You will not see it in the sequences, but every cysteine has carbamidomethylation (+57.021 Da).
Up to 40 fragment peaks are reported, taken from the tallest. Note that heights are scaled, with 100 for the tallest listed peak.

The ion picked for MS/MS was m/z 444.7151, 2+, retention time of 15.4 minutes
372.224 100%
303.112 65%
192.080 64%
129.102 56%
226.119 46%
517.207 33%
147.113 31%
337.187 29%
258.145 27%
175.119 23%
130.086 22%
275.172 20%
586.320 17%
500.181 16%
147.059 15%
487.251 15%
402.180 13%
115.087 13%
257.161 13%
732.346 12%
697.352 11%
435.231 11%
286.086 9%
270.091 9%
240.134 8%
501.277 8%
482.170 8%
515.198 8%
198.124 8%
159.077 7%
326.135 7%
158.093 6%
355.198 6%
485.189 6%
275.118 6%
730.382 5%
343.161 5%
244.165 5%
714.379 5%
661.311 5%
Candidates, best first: {"(carb)-MQVDPQK": 0.99}
Modifications: carbamylation on the N-terminus; Molecular formula: C36H61N11O13S; Calculated monoisotopic mass: 887.4171 Da; Mass error: -1.6 ppm; Intensity explained: 70%; Bonds covered: 6 of 6; Protein match: Solute carrier family 25 member 3 (SLC25A3, Q00325); Species: Homo sapiens; Precursor neutral mass: 887.416 Da; Stretches of unproven order: none
Peak identities: 372.224 -> y3, 303.112 -> b2, 129.102 -> y1-H2O, 226.119 -> int(PQ), 517.207 -> b4, 147.113 -> y1, 258.145 -> y2-NH3, 130.086 -> y1-NH3, 275.172 -> y2, 586.320 -> y5, 500.181 -> b4-NH3, 147.059 -> a1, 487.251 -> y4, 402.180 -> b3, 257.161 -> y2-H2O, 697.352 -> y6-NH3, 286.086 -> b2-NH3, 198.124 -> int(PQ-CO), 355.198 -> y3-NH3, 275.118 -> a2, 343.161 -> int(QVD), 714.379 -> y6

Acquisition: The material is from Homo sapiens. Sample details: clinical group: histologically normal; time: adult; material: adrenal gland; extract: SDS-PAGE gel protein fractionation; method: gel fractionation, LTQ Orbitrap Elite; fraction: 18. Proteolysis: trypsin. Fragmentation | HCD.